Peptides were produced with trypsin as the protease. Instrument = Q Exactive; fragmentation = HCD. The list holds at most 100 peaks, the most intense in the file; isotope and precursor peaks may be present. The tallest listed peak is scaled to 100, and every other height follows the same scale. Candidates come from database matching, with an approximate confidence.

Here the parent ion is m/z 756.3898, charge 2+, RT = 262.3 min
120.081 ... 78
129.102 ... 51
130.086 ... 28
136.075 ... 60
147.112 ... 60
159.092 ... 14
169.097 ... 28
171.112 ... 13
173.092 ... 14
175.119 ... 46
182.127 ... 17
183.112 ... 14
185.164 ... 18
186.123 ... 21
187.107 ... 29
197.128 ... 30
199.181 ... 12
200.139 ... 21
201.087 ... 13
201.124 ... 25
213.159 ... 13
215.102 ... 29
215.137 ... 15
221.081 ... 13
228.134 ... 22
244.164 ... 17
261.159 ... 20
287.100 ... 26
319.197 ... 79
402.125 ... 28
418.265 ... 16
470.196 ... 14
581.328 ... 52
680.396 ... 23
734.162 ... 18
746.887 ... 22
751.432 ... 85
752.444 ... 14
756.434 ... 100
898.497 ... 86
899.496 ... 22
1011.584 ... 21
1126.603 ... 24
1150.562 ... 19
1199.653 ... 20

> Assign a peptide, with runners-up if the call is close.
VDGNDLFAVYVATK
Match confidence: very high, 99%

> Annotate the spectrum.
147.11 y_1 +K, 319.20 y_3 +AT, 418.27 y_4 +V, 581.33 y_5 +Y, 680.40 y_6 +V, 751.43 y_7 +A, 898.50 y_8 +F, 1011.58 y_9 +L, 1126.60 y_10 +D, 215.10 b_2 +VD, 129.10 y_1-H2O, 130.09 y_1-NH3, 187.11 a_2, 171.11 int. AV, 173.09 int. AT, 261.16 int. LF, 287.10 int. DGN, 402.13 int. DGND, 120.08 F immonium, 136.08 Y immonium, 899.50 y_8 isotope

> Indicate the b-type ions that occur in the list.
b2.

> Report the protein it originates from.
2-oxoisovalerate dehydrogenase subunit alpha (TRIADDRAFT_63370, B3S5B4, Trichoplax adhaerens), residues 194 to 207.

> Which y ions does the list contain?
y1, y3, y4, y5, y6, y7, y8, y9 and y10.